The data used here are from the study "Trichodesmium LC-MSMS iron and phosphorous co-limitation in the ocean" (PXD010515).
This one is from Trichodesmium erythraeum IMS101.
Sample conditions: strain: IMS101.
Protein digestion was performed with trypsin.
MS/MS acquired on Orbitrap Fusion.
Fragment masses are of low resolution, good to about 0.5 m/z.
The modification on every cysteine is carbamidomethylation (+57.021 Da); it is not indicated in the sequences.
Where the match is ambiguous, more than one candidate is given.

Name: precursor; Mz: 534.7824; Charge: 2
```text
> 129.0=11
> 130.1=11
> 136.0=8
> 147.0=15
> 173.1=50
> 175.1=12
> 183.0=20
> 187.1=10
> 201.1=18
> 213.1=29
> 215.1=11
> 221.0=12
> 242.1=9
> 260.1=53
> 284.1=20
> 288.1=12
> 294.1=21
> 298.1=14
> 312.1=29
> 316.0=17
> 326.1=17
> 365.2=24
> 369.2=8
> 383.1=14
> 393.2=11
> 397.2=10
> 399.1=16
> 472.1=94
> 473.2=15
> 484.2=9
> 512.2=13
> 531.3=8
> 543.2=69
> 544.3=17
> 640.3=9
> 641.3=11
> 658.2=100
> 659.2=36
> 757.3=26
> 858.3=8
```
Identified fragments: y1-H2O at 129.0, y1 at 147.0, a2 at 183.0, y2-H2O at 242.1, y2 at 260.1, a3 at 284.1, b3-H2O at 294.1, b3 at 312.1, a4 at 383.1, b4-H2O at 393.2, y4 at 472.1, y4 isotope at 473.2, y5 at 543.2, y5 isotope at 544.3, y6 at 658.2, y6 isotope at 659.2, y7 at 757.3, y8 at 858.3
Matches:
1. (-17.03)-QVTVDAPDIK [0.99]
Calculated mass: 1067.5499 Da
Mass error: +0.3 ppm
Backbone bonds with an ion: 7 of 9
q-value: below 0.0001
Organism: Trichodesmium erythraeum
Stretches of unproven order: Q1-V2, P7-D8